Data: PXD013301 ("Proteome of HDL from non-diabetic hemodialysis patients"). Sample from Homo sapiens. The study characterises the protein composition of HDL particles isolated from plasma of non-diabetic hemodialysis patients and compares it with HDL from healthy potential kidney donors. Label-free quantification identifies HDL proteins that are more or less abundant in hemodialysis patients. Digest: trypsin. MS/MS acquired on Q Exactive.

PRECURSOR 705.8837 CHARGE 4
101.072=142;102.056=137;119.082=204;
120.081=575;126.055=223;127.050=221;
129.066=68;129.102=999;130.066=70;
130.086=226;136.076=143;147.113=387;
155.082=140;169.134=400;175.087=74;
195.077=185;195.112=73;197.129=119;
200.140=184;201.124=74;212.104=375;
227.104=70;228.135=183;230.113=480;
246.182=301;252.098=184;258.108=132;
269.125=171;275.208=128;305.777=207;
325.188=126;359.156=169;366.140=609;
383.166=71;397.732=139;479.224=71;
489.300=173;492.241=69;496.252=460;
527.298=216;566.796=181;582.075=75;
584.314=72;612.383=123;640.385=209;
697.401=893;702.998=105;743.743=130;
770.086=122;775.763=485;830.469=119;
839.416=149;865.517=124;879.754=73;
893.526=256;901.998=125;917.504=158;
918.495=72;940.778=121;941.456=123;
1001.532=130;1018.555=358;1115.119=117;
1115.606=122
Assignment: none found
Neutral mass: 2819.506 Da